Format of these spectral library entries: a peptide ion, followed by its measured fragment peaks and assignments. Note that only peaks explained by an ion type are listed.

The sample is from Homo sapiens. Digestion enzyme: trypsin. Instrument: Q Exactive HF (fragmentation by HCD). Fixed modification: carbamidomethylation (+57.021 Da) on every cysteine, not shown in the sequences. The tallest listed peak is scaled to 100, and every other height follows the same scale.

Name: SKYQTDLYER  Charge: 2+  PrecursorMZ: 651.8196
(101.071, 10) [imm. Q]
(136.076, 35) [imm. Y]
(175.119, 51) [y1]
(198.124, 13) [b2-H2O]
(199.107, 9) [b2-NH3]
(216.134, 58) [b2]
(230.113, 11) [int. QT]
(287.135, 7) [y2-NH3]
(292.129, 15) [int. YQ]
(361.187, 19) [b3-H2O]
(379.197, 23) [b3]
(467.225, 6) [y3]
(580.309, 39) [y4]
(608.302, 7) [b5]
(695.335, 18) [y5]
(796.383, 46) [y6]
(906.434, 10) [y7-H2O]
(907.415, 16) [y7-NH3]
(924.440, 55) [y7]
(1070.479, 7) [y8-NH3]
(1087.505, 100) [y8]
Match probability: 99%

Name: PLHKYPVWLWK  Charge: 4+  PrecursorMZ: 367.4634
(110.072, 31) [imm. H]
(129.103, 13) [y1-H2O]
(130.086, 18) [y1-NH3]
(136.076, 17) [imm. Y]
(147.113, 21) [y1]
(159.092, 100) [imm. W]
(169.133, 15) [int. PV-CO]
(183.149, 20) [a2]
(197.129, 5) [int. PV]
(211.145, 2) [b2]
(251.150, 8) [int. LH]
(261.124, 3) [int. YP]
(266.161, 7) [int. HK]
(272.176, 15) [int. WL-CO]
(300.171, 11) [int. WL]
(311.179, 3) [b5-H2O^2]
(316.165, 11) [y2-NH3]
(320.183, 7) [b5^2]
(333.191, 36) [y2]
(348.204, 8) [b3]
(418.246, 2) [b7^2]
(446.277, 14) [y3]
(476.300, 6) [b4]
(542.310, 6) [int. LHKY]
(621.349, 7) [b5-H2O]
(632.359, 2) [y4]
(639.360, 6) [b5]
Match probability: 99%

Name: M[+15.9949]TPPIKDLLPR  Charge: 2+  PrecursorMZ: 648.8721
(158.092, 4) [y1-NH3]
(175.119, 13) [y1]
(221.095, 13) [a2]
(249.090, 11) [b2]
(255.144, 5) [y2-NH3]
(272.172, 7) [y2]
(308.196, 3) [int. PPI]
(476.303, 20) [y8^2]
(498.340, 16) [y4]
(524.829, 100) [y9^2]
(551.320, 3) [int. PPIKD]
(613.368, 9) [y5]
(616.877, 5) [precursor-CH4SO^2]
(639.864, 7) [precursor-H2O^2]
(741.467, 10) [y6]
(854.549, 5) [y7]
(951.599, 22) [y8]
(1048.651, 26) [y9]
Match probability: 99%

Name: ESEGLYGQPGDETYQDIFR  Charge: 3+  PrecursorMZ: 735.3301
(155.081, 15) [int. PG]
(175.119, 32) [y1]
(186.087, 11) [int. GQ]
(187.072, 30) [int. EG]
(199.071, 18) [b2-H2O]
(217.082, 10) [b2]
(221.093, 11) [int. YG]
(237.123, 43) [int. TY-CO]
(265.118, 11) [int. TY]
(270.108, 64) [int. PGD]
(274.104, 16) [int. SEG]
(300.155, 12) [int. EGL]
(305.161, 10) [y2-NH3]
(322.187, 30) [y2]
(328.113, 19) [b3-H2O]
(349.151, 16) [int. YGQ]
(385.135, 62) [b4-H2O]
(399.151, 40) [int. PGDE]
(435.272, 54) [y3]
(488.236, 19) [a5]
(498.219, 32) [b5-H2O]
(500.196, 14) [int. PGDET]
(516.229, 20) [b5]
(550.300, 52) [y4]
(661.336, 12) [y5-NH3]
(661.802, 28) [y11-H2O^2]
(662.303, 31) [y11-H2O^2 M+1]
(670.809, 75) [y11^2]
(678.357, 86) [y5]
(718.307, 10) [b7-H2O]
(841.421, 100) [y6]
(846.368, 10) [b8-H2O]
(864.369, 11) [b8]
(942.468, 88) [y7]
(1053.498, 18) [y8-H2O]
(1071.513, 45) [y8]
(1186.539, 42) [y9]
(1225.551, 9) [y10-H2O]
(1226.538, 13) [y10-NH3]
(1243.555, 54) [y10]
(1322.597, 13) [y11-H2O]
(1323.599, 17) [y11-H2O M+1]
(1340.609, 69) [y11]
Match probability: 99%